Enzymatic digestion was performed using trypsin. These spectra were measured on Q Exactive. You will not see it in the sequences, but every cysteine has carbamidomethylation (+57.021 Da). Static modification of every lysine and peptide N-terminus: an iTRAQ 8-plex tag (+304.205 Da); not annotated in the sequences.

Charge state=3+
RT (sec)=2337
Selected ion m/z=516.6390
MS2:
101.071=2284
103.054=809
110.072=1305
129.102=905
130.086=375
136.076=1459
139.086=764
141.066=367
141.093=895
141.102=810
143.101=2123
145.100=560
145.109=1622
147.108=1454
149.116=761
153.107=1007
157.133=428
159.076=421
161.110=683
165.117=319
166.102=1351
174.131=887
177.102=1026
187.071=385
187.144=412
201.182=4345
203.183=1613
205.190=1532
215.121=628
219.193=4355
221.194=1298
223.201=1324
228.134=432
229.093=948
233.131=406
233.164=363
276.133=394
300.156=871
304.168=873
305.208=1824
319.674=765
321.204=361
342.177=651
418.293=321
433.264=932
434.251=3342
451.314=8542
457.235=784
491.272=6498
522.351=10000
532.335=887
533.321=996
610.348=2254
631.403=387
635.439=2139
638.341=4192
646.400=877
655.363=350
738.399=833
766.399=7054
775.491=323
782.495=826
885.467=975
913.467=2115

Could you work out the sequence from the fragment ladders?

Converting the precursor at m/z 516.6390 (3+) to neutral mass gives 1546.895 Da.

y ladder, read from the C-terminal end, beginning with water plus a proton (19.018):
y1 451.314: +432.296 = K(+304.21)
y2 522.351: +71.037 = A
y3 635.439: +113.088 = L/I
y4 782.495: +147.056 = F
Between the last y ion and the whole peptide (MH+): 765.41 = residues left unassigned

b ladder from the N-terminus, baseline proton = 1.007:
b1 434.251: +433.244 = E with the terminal +304.21
b2 491.272: +57.021 = G
b3 638.341: +147.069 = F
b4 766.399: +128.058 = Q
b5 913.467: +147.068 = F
Gap from the last b ion to MH+ - H2O: 616.42 = residues left unassigned

We match the spectrum to EGFQFLAK, calculated mass 1546.897 Da. Note that the steps do not separate L from I.

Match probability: 99%
What each peak is: y1 at 451.314; y2 at 522.351; y3 at 635.439; y4 at 782.495; b1 at 434.251; b2 at 491.272; b3 at 638.341; b4 at 766.399; b5 at 913.467; a3 at 610.348; a4 at 738.399; a5 at 885.467; FQ internal at 276.133; Q immonium at 101.071; cleaved tag at 305.208